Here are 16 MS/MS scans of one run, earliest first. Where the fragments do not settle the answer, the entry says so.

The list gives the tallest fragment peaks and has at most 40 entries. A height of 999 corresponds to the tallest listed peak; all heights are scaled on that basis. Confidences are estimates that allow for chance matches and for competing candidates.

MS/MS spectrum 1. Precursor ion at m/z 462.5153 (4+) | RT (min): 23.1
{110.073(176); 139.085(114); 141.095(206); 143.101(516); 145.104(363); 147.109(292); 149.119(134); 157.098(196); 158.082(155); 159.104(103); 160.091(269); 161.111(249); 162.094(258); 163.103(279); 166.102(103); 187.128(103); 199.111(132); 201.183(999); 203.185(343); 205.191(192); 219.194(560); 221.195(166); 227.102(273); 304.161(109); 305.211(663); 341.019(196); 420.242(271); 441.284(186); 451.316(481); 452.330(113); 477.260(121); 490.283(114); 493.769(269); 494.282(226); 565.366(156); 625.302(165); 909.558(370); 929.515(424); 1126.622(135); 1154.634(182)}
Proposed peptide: [iTRAQ8plex]-DGK[iTRAQ8plex]PEM[Oxidation]NK[iTRAQ8plex] (90%)
Ions assigned:
y1: 451.316
y2: 565.366
b1: 420.242
b2: 477.260
b3: 909.558
intact tag: 305.211

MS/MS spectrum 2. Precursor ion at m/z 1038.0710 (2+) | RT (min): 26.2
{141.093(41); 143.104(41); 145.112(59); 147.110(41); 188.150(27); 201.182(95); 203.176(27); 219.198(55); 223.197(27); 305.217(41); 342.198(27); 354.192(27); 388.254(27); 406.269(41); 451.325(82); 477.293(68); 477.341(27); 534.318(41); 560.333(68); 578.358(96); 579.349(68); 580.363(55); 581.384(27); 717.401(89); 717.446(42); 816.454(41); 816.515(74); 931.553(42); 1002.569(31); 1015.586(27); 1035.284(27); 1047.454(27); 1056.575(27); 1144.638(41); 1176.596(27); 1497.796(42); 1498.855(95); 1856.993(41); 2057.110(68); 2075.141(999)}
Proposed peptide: [iTRAQ8plex]-TATPQQAQEVHEK[iTRAQ8plex] (90%)
Ions assigned:
y1: 451.325
y2: 580.363
y7: 1144.638
y10: 1497.796
b1: 406.269
b2: 477.293
b3: 578.358
b7: 1002.569
y6-NH3: 1056.575
b3-H2O: 560.333
precursor: 2075.141
intact tag: 305.217

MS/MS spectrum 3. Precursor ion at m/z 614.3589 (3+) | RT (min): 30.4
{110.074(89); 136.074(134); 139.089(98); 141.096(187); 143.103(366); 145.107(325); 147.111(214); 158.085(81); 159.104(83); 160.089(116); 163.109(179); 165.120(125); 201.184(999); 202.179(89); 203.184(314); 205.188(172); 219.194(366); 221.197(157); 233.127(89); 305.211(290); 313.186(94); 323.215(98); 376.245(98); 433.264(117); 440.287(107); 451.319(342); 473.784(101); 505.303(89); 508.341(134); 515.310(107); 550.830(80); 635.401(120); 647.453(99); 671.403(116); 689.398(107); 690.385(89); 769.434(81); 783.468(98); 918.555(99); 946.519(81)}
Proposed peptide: [iTRAQ8plex]-RPQPYPYPSK[iTRAQ8plex] (65%); alternatively [iTRAQ8plex]-EYK[iTRAQ8plex]SDTGK[iTRAQ8plex] at M+1 (10%); alternatively another sequence or form (25%)
Ions assigned under the best match:
y1: 451.319
y3: 635.401
b4: 783.468
b5(2+): 473.784
immonium Y: 136.074
intact tag: 305.211

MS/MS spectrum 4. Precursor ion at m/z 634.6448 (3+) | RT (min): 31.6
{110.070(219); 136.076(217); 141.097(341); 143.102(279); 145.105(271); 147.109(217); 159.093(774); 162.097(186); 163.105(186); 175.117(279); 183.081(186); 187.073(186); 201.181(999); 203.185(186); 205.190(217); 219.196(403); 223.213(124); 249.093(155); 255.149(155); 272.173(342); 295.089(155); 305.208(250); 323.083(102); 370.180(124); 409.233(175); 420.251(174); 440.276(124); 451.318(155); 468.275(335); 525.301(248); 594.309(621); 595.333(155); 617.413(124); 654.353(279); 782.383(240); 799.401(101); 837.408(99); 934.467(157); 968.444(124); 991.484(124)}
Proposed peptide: [iTRAQ8plex]-YGEAGEGPGWGGAHPR (99%)
Ions assigned:
y1: 175.117
y2: 272.173
y3: 409.233
y6: 594.309
y8: 837.408
y9: 934.467
y10: 991.484
b1: 468.275
b2: 525.301
b3: 654.353
b5: 782.383
b7: 968.444
y2-NH3: 255.149
a1: 440.276
immonium H: 110.070
immonium Y: 136.076
immonium W: 159.093

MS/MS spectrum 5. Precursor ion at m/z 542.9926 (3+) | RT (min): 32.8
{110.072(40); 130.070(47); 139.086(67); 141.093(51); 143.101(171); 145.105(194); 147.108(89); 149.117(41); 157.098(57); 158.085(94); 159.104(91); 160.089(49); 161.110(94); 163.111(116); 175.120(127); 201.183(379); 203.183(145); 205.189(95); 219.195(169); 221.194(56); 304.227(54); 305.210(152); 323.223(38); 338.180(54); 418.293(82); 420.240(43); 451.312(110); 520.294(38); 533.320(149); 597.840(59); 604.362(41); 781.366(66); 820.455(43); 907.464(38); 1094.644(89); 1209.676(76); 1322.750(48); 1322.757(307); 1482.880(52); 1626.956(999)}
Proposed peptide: [iTRAQ8plex]-LDASESLRK[iTRAQ8plex] (90%)
Ions assigned:
y1: 451.312
y7: 1094.644
y8: 1209.676
b1: 418.293
b2: 533.320
b3: 604.362
b6: 907.464
precursor: 1626.956
intact tag: 305.210

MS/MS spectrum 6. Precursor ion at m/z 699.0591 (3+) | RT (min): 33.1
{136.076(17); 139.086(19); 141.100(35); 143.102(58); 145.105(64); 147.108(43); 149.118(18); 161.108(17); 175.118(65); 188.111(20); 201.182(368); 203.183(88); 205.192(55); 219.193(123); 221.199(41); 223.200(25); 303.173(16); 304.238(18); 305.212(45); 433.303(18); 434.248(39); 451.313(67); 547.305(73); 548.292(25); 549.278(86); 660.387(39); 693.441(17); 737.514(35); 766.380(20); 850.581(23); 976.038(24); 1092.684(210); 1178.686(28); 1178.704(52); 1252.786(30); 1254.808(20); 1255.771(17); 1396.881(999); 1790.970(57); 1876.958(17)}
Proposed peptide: [iTRAQ8plex]-EDK[iTRAQ8plex]YEEEIK[iTRAQ8plex] (90%)
Ions assigned:
y1: 451.313
y3: 693.441
b1: 434.248
b2: 549.278
b7(2+): 766.380
y1-H2O: 433.303
immonium Y: 136.076
intact tag: 305.212

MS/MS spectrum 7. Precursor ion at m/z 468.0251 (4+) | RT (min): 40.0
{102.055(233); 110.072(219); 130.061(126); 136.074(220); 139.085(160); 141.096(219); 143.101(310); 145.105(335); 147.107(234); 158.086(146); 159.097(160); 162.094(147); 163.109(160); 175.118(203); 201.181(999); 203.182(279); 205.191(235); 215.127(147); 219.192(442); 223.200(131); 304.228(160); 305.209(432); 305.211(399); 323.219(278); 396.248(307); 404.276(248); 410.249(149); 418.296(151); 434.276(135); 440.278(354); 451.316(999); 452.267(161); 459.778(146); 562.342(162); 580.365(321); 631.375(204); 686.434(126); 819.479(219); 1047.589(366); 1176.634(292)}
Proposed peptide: [iTRAQ8plex]-RINMVEELEK[iTRAQ8plex] (98%)
Ions assigned:
y1: 451.316
y2: 580.365
b4: 819.479
b4(2+): 410.249
b5(2+): 459.778
b6: 1047.589
b7: 1176.634
y2-H2O: 562.342
immonium E: 102.055
intact tag: 305.211

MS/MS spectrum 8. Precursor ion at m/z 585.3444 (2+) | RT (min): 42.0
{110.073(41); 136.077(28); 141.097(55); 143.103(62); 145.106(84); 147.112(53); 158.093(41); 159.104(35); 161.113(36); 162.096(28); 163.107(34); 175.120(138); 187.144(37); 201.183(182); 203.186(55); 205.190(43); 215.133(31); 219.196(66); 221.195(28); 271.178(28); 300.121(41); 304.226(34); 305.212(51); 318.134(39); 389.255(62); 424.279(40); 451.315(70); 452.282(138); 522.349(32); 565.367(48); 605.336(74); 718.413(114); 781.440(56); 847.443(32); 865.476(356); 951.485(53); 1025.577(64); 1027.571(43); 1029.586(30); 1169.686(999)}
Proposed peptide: [iTRAQ8plex]-FISETLR (95%)
Ions assigned:
y1: 175.120
y3: 389.255
y5: 605.336
y6: 718.413
b1: 452.282
b2: 565.367
b4: 781.440
y1-NH3: 158.093
y2-NH3: 271.178
a1: 424.279
precursor: 1169.686
int SET-H2O: 300.121
int SET: 318.134
intact tag: 305.212

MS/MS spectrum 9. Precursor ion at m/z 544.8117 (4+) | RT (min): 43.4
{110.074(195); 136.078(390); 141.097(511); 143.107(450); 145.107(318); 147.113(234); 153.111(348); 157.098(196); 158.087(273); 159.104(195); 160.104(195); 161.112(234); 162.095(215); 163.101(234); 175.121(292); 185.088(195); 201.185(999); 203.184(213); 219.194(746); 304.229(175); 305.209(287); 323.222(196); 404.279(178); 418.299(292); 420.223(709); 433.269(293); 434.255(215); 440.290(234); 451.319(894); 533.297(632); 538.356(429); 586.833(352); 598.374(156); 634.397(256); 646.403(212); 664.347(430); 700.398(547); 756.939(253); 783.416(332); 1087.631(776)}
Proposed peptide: [iTRAQ8plex]-QISRPSAAGINLMIGSTR (90%)
Ions assigned:
y1: 175.121
y4: 420.223
y5: 533.297
y6: 664.347
b1: 433.269
b9(2+): 586.833
b11(2+): 700.398
b12(2+): 756.939
intact tag: 305.209

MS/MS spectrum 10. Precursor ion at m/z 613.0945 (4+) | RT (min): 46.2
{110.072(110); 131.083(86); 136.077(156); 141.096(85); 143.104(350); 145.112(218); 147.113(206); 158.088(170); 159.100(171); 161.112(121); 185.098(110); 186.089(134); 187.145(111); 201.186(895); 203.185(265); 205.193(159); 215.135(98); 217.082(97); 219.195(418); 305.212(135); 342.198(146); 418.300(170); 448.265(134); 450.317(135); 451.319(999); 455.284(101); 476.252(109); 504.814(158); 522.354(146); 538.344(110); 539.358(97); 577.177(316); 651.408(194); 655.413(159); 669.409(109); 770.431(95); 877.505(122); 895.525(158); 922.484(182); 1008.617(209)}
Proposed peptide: [iTRAQ8plex]-RVYATILNAGTNTDGFK[iTRAQ8plex] (90%)
Ions assigned:
y1: 451.319
y3: 655.413
y4: 770.431
b5: 895.525
b5(2+): 448.265
b6: 1008.617
b6(2+): 504.814
b5-H2O: 877.505
immonium Y: 136.077
intact tag: 305.212

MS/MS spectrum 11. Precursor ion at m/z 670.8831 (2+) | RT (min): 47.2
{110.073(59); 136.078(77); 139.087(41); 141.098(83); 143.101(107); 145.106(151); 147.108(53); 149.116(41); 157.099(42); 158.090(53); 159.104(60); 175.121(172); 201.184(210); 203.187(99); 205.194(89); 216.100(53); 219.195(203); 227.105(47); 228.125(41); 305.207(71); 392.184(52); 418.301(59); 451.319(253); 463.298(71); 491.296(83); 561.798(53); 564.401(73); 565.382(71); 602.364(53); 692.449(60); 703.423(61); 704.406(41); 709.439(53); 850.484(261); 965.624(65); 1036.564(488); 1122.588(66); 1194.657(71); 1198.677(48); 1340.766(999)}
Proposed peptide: [iTRAQ8plex]-WFTSQVIR (99%)
Ions assigned:
y1: 175.121
y5: 602.364
y6: 703.423
y7: 850.484
b1: 491.296
b6-NH3: 1036.564
a1: 463.298
precursor: 1340.766

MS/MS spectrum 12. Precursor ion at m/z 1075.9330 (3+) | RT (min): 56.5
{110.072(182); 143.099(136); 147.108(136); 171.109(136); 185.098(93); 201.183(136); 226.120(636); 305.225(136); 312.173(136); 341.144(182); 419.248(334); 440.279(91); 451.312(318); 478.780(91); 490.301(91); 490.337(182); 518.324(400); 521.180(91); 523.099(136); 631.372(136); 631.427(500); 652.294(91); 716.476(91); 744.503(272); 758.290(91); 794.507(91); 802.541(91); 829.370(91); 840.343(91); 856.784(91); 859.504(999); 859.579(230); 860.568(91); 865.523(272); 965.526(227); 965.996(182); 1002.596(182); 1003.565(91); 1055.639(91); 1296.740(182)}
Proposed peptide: [iTRAQ8plex]-NVLLDPQLVPGGGASEMAVAHALTEK[iTRAQ8plex] (90%)
Ions assigned:
y1: 451.312
y4: 794.507
y5: 865.523
y6: 1002.596
b1: 419.248
b2: 518.324
b4: 744.503
b5: 859.504
a2: 490.337
int DPQ: 341.144
immonium H: 110.072

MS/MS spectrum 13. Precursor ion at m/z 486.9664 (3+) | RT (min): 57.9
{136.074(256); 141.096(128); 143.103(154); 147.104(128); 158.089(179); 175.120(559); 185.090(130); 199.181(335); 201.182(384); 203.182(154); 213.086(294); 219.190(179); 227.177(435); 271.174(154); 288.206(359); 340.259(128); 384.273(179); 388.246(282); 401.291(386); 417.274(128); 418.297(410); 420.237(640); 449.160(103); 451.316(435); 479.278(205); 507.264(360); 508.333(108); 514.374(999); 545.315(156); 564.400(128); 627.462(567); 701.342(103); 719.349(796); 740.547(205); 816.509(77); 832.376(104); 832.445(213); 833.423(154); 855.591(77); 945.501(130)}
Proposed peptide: [iTRAQ8plex]-DSPDLLLLLR (99%)
Ions assigned:
y1: 175.120
y2: 288.206
y3: 401.291
y4: 514.374
y5: 627.462
y6: 740.547
b1: 420.237
b2: 507.264
b4: 719.349
b5: 832.445
b6: 945.501
y2-NH3: 271.174
b4-H2O: 701.342
a2: 479.278
int LL-CO: 199.181
int LL: 227.177
int LLL: 340.259

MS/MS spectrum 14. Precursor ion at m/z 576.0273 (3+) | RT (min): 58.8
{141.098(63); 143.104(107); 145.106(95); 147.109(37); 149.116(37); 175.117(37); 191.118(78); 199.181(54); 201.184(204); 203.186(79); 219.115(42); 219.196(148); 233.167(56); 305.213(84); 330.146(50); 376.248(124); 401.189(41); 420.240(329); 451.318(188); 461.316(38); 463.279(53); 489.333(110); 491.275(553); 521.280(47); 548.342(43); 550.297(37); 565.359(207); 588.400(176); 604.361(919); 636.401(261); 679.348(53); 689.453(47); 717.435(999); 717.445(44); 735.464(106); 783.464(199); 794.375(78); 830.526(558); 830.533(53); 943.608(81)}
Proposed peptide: [iTRAQ8plex]-DAIILIFANK[iTRAQ8plex] (95%)
Ions assigned:
y1: 451.318
y2: 565.359
y3: 636.401
y4: 783.464
b1: 420.240
b2: 491.275
b3: 604.361
b4: 717.445
b5: 830.526
b6: 943.608
a2: 463.279
a4: 689.453
intact tag: 305.213

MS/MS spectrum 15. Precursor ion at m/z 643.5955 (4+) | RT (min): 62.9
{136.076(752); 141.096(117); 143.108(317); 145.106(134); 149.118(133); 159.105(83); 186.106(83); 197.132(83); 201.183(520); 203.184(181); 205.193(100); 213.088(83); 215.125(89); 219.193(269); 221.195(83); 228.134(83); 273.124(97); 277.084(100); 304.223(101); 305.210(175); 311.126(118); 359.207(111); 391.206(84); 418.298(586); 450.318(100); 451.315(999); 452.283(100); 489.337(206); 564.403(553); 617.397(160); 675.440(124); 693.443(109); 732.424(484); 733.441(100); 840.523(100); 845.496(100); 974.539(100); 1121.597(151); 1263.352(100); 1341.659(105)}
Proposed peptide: [iTRAQ8plex]-IAQDLEM[Oxidation]YGINYFEIK[iTRAQ8plex] (99%)
Ions assigned:
y1: 451.315
y2: 564.403
y3: 693.443
y4: 840.523
b1: 418.298
b2: 489.337
b3: 617.397
b4: 732.424
b5: 845.496
b6: 974.539
b7: 1121.597
b9: 1341.659
y3-H2O: 675.440
int IN: 228.134
int EM[Oxidation]: 277.084
immonium Y: 136.076

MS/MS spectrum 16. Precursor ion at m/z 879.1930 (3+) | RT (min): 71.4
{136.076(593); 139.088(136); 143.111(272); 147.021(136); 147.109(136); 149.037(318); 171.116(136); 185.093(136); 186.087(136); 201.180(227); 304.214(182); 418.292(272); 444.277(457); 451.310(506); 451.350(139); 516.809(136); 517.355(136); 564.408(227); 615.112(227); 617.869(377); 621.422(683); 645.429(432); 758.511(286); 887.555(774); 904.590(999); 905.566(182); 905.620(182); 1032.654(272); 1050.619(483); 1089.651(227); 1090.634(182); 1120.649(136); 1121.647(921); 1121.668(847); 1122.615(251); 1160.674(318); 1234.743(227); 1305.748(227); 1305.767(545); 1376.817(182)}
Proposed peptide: [iTRAQ8plex]-LVQIEYALAAVAGGAPSVGIK[iTRAQ8plex] (99%)
Ions assigned:
y1: 451.310
y2: 564.408
y3: 621.422
y6: 904.590
y8: 1032.654
y9: 1089.651
y10: 1160.674
b1: 418.292
b2: 517.355
b3: 645.429
b4: 758.511
b5: 887.555
b6: 1050.619
b7: 1121.647
b8: 1234.743
b9: 1305.767
b10: 1376.817
y6-NH3(2+): 444.277
int PS: 185.093
int AGG: 186.087
immonium Y: 136.076

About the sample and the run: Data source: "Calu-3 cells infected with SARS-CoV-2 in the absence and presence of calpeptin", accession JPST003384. Source organism: Homo sapiens. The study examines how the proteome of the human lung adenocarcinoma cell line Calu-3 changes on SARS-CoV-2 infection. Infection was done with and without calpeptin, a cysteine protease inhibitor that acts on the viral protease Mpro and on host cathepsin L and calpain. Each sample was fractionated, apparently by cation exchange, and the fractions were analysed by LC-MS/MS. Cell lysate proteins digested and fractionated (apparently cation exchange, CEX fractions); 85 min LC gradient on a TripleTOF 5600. Sample conditions: strain: Calu-3; material: cells. The enzyme used for digestion was trypsin. The instrument used was TripleTOF 5600.